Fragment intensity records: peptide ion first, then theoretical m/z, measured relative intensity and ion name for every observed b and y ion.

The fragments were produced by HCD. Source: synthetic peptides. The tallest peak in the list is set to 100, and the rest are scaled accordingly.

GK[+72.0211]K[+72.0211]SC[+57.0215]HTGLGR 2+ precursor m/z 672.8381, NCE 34
m=503.294 i=100 y5
m=640.353 i=92 y6
m=402.246 i=88 y4
m=258.145 i=83 b2
m=458.261 i=66 b3
m=232.140 i=50 y2
m=175.119 i=25 y1
m=1000.452 i=22 b8
m=1170.557 i=17 b10
m=345.224 i=17 y3
m=545.293 i=8 b4

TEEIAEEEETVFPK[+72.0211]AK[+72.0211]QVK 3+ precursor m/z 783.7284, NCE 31
m=942.562 i=100 y7
m=471.785 i=88 y7 2+
m=1089.630 i=49 y8
m=231.098 i=49 b2
m=147.113 i=40 y1
m=545.319 i=29 y8 2+
m=360.140 i=27 b3
m=931.389 i=21 b8
m=473.224 i=20 b4
m=645.393 i=17 y5
m=574.356 i=16 y4
m=544.261 i=11 b5
m=374.240 i=10 y3
m=802.346 i=9 b7
m=246.181 i=9 y2
m=1060.432 i=8 b9
m=673.304 i=8 b6
m=845.509 i=5 y6
m=1188.699 i=4 y9
m=995.523 i=3 y16 2+
m=1161.479 i=3 b10
m=423.258 i=2 y6 2+
m=903.462 i=1 y14 2+
m=1289.746 i=1 y10

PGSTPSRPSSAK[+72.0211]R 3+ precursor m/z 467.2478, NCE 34
m=651.842 i=100 y12 2+
m=529.291 i=34 y9 2+
m=623.331 i=27 y11 2+
m=717.389 i=16 y6
m=155.081 i=14 b2
m=175.119 i=8 y1
m=579.815 i=6 y10 2+
m=242.114 i=3 b3
m=437.249 i=2 y7 2+
m=480.765 i=2 y8 2+
m=683.347 i=2 b7
m=359.198 i=1 y6 2+
m=533.304 i=1 y4
m=375.235 i=1 y2
m=343.161 i=1 b4

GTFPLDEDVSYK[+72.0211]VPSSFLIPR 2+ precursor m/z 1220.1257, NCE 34
m=916.525 i=100 y8
m=1465.805 i=49 y12
m=272.172 i=33 y2
m=1215.710 i=28 y10
m=1378.773 i=28 y11
m=1015.594 i=26 y9
m=1564.873 i=24 y13
m=175.119 i=19 y1
m=1679.900 i=10 y14
m=840.454 i=9 y14 2+
m=732.440 i=9 y6

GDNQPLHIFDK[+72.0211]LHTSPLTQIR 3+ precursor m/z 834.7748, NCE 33
m=915.526 i=100 y8
m=814.478 i=69 y7
m=727.446 i=62 y6
m=1052.585 i=54 y9
m=1044.584 i=49 y17 2+
m=939.515 i=33 y15 2+
m=526.796 i=22 y9 2+
m=175.119 i=21 y1
m=870.986 i=21 y14 2+
m=1450.733 i=20 b12
m=287.099 i=20 b3
m=762.353 i=18 b7
m=1137.532 i=17 b10
m=1337.648 i=15 b11
m=1165.669 i=14 y10
m=415.157 i=13 b4
m=683.396 i=12 y11 2+
m=1627.880 i=12 y13
m=173.056 i=11 b2
m=888.439 i=10 b15 2+
m=875.437 i=10 b8
m=1365.785 i=8 y11
m=1480.812 i=8 y12
m=996.057 i=8 y16 2+
m=794.399 i=8 b13 2+
m=517.309 i=5 y4
m=1022.505 i=5 b9
m=740.910 i=4 y12 2+
m=625.294 i=4 b6
m=512.210 i=4 b5
m=630.393 i=4 y5
m=416.262 i=4 y3
m=844.923 i=4 b14 2+
m=1740.964 i=4 y14
m=583.338 i=3 y10 2+
m=669.328 i=3 b11 2+
m=288.203 i=3 y2
m=364.227 i=2 y6 2+
m=993.508 i=2 b17 2+

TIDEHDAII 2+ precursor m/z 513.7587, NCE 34
m=782.332 i=100 b7
m=132.102 i=50 y1
m=711.294 i=49 b6
m=215.139 i=37 b2
m=812.378 i=16 y7
m=895.416 i=15 b8
m=596.267 i=13 b5
m=245.186 i=9 y2
m=356.151 i=7 b6 2+
m=568.309 i=5 y5
m=330.166 i=5 b3
m=459.209 i=3 b4

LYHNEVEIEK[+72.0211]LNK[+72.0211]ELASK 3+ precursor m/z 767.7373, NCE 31
m=861.468 i=100 y7
m=974.552 i=73 y8
m=885.410 i=68 b7
m=305.182 i=59 y3
m=234.145 i=58 y2
m=147.113 i=51 y1
m=747.425 i=42 y6
m=756.367 i=39 b6
m=998.494 i=35 b8
m=418.266 i=33 y4
m=1327.653 i=30 b10
m=547.309 i=29 y5
m=657.299 i=29 b5
m=1127.537 i=23 b9
m=274.158 i=18 y5 2+
m=1440.737 i=16 b11
m=877.952 i=15 b13 2+
m=1174.668 i=14 y9
m=587.838 i=11 y9 2+
m=499.751 i=8 b8 2+
m=942.473 i=8 b14 2+
m=1303.710 i=7 y10
m=528.257 i=7 b4
m=664.330 i=3 b10 2+
m=277.155 i=3 b2
m=374.216 i=3 y6 2+
m=1887.991 i=3 y15
m=887.478 i=3 y14 2+

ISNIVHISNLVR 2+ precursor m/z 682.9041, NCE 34
m=838.489 i=100 y7
m=937.558 i=61 y8
m=315.166 i=42 b3
m=701.430 i=37 y6
m=588.346 i=32 y5
m=419.748 i=21 y7 2+
m=175.119 i=18 y1
m=664.378 i=14 b6
m=626.362 i=13 y11 2+
m=428.250 i=13 b4
m=1050.642 i=9 y9
m=201.123 i=8 b2
m=469.283 i=7 y8 2+
m=1164.685 i=7 y10
m=1251.717 i=4 y11
m=582.846 i=4 y10 2+
m=527.319 i=4 b5
m=777.462 i=4 b7
m=501.314 i=3 y4
m=274.187 i=3 y2
m=1091.621 i=2 b10
m=525.825 i=2 y9 2+
m=978.537 i=2 b9
m=387.271 i=2 y3

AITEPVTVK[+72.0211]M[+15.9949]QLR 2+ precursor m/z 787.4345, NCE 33
m=1159.650 i=100 y9
m=963.529 i=55 y7
m=185.128 i=38 b2
m=580.329 i=34 y9 2+
m=763.413 i=29 y5
m=286.176 i=24 b3
m=175.119 i=18 y1
m=862.482 i=17 y6
m=1389.741 i=11 y11
m=563.297 i=11 y4
m=1062.598 i=11 y8
m=1288.693 i=9 y10
m=416.262 i=6 y3
m=482.268 i=6 y7 2+
m=415.219 i=5 b4
m=288.203 i=5 y2
m=531.802 i=2 y8 2+
m=512.271 i=1 b5

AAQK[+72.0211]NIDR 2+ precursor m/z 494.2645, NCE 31
m=175.119 i=100 y1
m=403.230 i=80 y3
m=717.389 i=74 y5
m=290.146 i=68 y2
m=517.273 i=50 y4
m=143.081 i=47 b2
m=423.227 i=36 y6 2+
m=845.448 i=34 y6
m=271.140 i=15 b3
m=458.746 i=13 y7 2+
m=471.256 i=9 b4
m=359.198 i=5 y5 2+
m=916.485 i=3 y7
m=813.410 i=2 b7
m=585.299 i=2 b5
m=698.383 i=1 b6

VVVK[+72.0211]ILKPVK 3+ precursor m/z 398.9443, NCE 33
m=343.234 i=100 y3
m=697.497 i=51 y6
m=897.613 i=35 y7
m=147.113 i=33 y1
m=449.310 i=33 y7 2+
m=584.413 i=30 y5
m=471.329 i=25 y4
m=199.144 i=25 b2
m=498.844 i=14 y8 2+
m=246.181 i=9 y2

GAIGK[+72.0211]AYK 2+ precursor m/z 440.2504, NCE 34
m=638.351 i=100 y5
m=310.176 i=28 y2
m=381.213 i=26 y3
m=751.435 i=25 y6
m=147.113 i=23 y1
m=129.066 i=13 b2
m=581.329 i=12 y4
m=376.221 i=4 y6 2+
m=242.150 i=3 b3
m=367.198 i=1 b7 2+
m=291.168 i=1 y4 2+
m=299.171 i=1 b4
m=319.679 i=1 y5 2+